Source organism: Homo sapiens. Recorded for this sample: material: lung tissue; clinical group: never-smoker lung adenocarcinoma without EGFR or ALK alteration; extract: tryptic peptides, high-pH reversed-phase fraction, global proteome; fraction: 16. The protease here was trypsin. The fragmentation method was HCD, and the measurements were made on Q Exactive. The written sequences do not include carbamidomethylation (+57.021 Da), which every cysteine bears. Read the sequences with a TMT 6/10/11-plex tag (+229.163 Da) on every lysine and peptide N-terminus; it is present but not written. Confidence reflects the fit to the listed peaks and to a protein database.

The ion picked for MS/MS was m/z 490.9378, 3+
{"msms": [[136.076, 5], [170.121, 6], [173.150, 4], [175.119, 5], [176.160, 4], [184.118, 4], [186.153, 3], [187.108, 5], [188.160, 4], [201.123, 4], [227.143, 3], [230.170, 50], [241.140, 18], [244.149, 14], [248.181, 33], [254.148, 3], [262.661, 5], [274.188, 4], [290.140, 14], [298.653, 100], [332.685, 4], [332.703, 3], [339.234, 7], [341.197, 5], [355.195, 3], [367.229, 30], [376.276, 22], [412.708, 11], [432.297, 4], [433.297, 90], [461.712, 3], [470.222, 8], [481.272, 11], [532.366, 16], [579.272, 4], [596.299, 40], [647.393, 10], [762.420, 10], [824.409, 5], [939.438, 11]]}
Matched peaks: y1 (376.28) | y2 (433.30) | y3 (532.37) | y4 (647.39) | y5 (762.42) | b1 (367.23) | b1++ (184.12) | b2 (481.27) | b2++ (241.14) | b3 (596.30) | b3++ (298.65) | b4++ (355.20) | b5 (824.41) | b5++ (412.71) | b6 (939.44) | b6++ (470.22) | b3-NH3 (579.27) | b3-NH3++ (290.14) | b6-NH3++ (461.71) | a1 (339.23) | tag ion (230.17)
Top hit: HNDLDDVGK (high, 99%)
Modifications: only the fixed ones; Molecular formula: C57[13C]8H105N15[15N]2O21; Mass error: +2.4 ppm; Matched intensity: 80%; Cleavages seen: 8 of 8; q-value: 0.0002; Protein: Alanine--tRNA ligase, cytoplasmic (AARS1, P49588); Residues: 82-90; Species: Homo sapiens; Observed mass: 1469.792 Da